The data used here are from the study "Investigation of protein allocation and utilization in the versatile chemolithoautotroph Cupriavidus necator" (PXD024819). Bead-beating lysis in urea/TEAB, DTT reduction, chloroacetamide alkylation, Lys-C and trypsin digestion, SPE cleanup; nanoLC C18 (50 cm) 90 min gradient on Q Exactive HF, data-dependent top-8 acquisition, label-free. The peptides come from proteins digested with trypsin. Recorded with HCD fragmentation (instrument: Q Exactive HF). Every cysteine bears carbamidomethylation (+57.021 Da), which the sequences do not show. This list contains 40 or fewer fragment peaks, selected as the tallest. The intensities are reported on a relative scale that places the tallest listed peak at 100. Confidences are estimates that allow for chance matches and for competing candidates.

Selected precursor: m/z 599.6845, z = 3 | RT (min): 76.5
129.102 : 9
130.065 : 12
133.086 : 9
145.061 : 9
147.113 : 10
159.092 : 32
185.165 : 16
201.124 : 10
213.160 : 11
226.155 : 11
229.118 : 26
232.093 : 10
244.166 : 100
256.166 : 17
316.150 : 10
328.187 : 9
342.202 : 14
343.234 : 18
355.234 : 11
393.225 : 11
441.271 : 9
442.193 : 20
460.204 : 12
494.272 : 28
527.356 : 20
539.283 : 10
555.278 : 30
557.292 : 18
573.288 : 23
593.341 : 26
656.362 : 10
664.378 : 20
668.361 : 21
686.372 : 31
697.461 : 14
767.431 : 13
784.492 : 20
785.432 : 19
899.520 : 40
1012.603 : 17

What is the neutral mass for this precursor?
Neutral mass: 1796.032 Da; formula: (m/z − 1.00728) × 3.

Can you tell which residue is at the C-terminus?
Lysine (K)

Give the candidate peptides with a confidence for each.
SGSIDLIVIDSVAALVPK 99%

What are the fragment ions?
129.102 y1-H2O | 145.061 b2 | 147.113 y1 | 185.165 IV-CO internal | 201.124 SI internal | 213.160 IV internal | 226.155 y2-H2O | 229.118 ID internal | 232.093 b3 | 244.166 y2 | 256.166 AAL internal | 316.150 SID internal | 328.187 VID internal | 342.202 IDL internal | 343.234 y3 | 355.234 VAAL internal | 441.271 DLIV internal | 442.193 b5-H2O | 460.204 b5 | 527.356 y5 | 555.278 b6-H2O | 573.288 b6 | 668.361 b7-H2O | 686.372 b7 | 697.461 y7 | 767.431 b8-H2O | 784.492 y8 | 899.520 y9 | 1012.603 y10
Another precursor seems to contribute: ADWDAYLDWAVTAFR [z=3] - 393.225 y3 | 494.272 y4 | 593.341 y5 | 664.378 y6